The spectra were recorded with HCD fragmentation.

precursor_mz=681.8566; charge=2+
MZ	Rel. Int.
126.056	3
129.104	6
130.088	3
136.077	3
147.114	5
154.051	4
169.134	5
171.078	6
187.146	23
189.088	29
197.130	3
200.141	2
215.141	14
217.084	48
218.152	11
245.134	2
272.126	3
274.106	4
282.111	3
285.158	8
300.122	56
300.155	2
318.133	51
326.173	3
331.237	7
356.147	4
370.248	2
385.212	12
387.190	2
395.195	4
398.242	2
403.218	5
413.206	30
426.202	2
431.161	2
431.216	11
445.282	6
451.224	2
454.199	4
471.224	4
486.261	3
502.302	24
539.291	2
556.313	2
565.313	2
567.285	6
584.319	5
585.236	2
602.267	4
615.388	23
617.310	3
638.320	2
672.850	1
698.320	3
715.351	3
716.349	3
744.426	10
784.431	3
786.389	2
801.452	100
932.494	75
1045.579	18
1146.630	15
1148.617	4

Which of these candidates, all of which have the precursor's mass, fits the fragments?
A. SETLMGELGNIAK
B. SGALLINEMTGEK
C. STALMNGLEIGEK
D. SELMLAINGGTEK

Best fit: A
Ion types: b and y; matched: 14 for A, 1 for B, 2 for C and 3 for D.

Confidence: firm, 99%
Peak assignments: y1-H2O = 129.10, y1-NH3 = 130.09, y1 = 147.11, int TL-CO = 187.15, a2 = 189.09, int TL-H2O = 197.13, y2-H2O = 200.14, int TL = 215.14, b2 = 217.08, y2 = 218.15, int LM = 245.13, int LGN = 285.16, b3-H2O = 300.12, b3 = 318.13, y3 = 331.24, int LGNI = 398.24, b4-H2O = 413.21, b4 = 431.22, y4 = 445.28, y5 = 502.30, y6 = 615.39, prec-H2O 2+ = 672.85, y7 = 744.43, y8-NH3 = 784.43, y8 = 801.45, y9 = 932.49, y10 = 1045.58, y11 = 1146.63